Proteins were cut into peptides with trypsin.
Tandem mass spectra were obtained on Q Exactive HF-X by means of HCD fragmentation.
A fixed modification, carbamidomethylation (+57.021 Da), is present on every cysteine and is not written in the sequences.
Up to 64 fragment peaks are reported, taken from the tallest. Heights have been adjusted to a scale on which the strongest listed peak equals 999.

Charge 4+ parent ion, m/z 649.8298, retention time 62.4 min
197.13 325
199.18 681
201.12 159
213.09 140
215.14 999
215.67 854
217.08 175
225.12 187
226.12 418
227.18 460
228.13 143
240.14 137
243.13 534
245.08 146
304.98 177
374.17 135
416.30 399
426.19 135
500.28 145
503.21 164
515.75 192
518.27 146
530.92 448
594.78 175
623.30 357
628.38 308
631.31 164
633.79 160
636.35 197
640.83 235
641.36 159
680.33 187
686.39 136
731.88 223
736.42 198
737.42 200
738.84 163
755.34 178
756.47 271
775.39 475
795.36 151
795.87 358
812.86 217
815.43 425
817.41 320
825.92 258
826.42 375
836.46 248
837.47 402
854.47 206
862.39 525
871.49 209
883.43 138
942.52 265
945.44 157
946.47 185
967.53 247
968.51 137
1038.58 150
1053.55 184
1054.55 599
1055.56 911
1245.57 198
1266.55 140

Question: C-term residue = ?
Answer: K = lysine.

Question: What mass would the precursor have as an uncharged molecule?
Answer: 2595.290 Da, found by subtracting 1.00728 from the m/z and multiplying the difference by 4.

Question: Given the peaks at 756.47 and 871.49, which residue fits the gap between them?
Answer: A difference of 115.02 is observed; it matches aspartate (D), residue mass 115.03.

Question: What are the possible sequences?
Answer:
1. ALKPFEEMTSDEYLADKPDLRK [near certain]

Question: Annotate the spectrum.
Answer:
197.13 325 b4-NH3 2+
199.18 681 n/a
201.12 159 n/a
213.09 140 n/a
215.14 999 n/a
215.67 854 n/a
217.08 175 n/a
225.12 187 n/a
226.12 418 n/a
227.18 460 n/a
228.13 143 n/a
240.14 137 n/a
243.13 534 n/a
245.08 146 n/a
304.98 177 n/a
374.17 135 int(PFE)
416.30 399 y3
426.19 135 n/a
500.28 145 n/a
503.21 164 n/a
515.75 192 b9-NH3 2+
518.27 146 n/a
530.92 448 n/a
594.78 175 n/a
623.30 357 n/a
628.38 308 y5
631.31 164 n/a
633.79 160 n/a
636.35 197 n/a
640.83 235 n/a
641.36 159 n/a
680.33 187 n/a
686.39 136 b6
731.88 223 y12 2+
736.42 198 n/a
737.42 200 n/a
738.84 163 n/a
755.34 178 n/a
756.47 271 y6
775.39 475 y13 2+
795.36 151 n/a
795.87 358 n/a
812.86 217 n/a
815.43 425 b7
817.41 320 b21 3+
825.92 258 y14 2+
826.42 375 y14 2+ isotope
836.46 248 n/a
837.47 402 n/a
854.47 206 y7-NH3
862.39 525 n/a
871.49 209 y7
883.43 138 n/a
942.52 265 y8
945.44 157 n/a
946.47 185 b8
967.53 247 n/a
968.51 137 n/a
1038.58 150 y9-NH3
1053.55 184 n/a
1054.55 599 n/a
1055.56 911 n/a
1245.57 198 n/a
1266.55 140 n/a

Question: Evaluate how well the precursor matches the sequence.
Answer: The m/z should be 649.8295 in theory, so the error is +0.4 ppm.

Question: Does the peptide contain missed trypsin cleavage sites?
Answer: Yes, 1; the enzyme did not cut after R21.